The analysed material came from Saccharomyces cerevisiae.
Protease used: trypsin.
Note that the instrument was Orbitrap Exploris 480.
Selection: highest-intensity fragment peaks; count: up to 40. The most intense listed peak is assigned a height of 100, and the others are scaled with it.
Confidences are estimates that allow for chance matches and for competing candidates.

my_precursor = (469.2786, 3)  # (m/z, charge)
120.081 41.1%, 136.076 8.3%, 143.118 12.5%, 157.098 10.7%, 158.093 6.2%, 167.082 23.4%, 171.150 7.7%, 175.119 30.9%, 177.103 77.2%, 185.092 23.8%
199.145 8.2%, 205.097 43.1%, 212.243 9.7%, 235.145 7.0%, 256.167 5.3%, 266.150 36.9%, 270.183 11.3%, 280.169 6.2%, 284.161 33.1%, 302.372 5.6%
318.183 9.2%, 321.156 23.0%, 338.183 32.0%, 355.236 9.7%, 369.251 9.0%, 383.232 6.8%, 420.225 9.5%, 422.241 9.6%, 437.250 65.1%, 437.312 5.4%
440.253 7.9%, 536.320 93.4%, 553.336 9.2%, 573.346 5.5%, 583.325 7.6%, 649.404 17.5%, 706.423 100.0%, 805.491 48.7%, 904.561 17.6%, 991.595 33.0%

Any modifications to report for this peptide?
Nope.

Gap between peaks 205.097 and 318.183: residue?
Delta = 113.086; match: leucine or isoleucine (L/I) (residue mass 113.084).

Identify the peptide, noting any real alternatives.
GFLPSVVGIVVYR, very strong

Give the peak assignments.
706.423 is y6, 536.320 is y4, 177.103 is a2, 437.250 is y3, 805.491 is y7, 205.097 is b2, 120.081 is imm(F), 266.150 is int. PSV-H2O, 284.161 is int. PSV, 991.595 is y9, 338.183 is y2, 175.119 is y1, 185.092 is int. PS, 167.082 is int. PS-H2O, 321.156 is y2-NH3, 904.561 is y8, 649.404 is y5, 270.183 is int. VGI, 157.098 is int. VG, 420.225 is y3-NH3, 318.183 is b3, 553.336 is int. PSVVGI, 369.251 is int. VVGI, 136.076 is imm(Y), 199.145 is int. VV, 440.253 is int. PSVVG, 171.150 is int. VV-CO, 583.325 is b6-H2O, 383.232 is int. PSVV, 158.093 is y1-NH3, 256.167 is int. VVG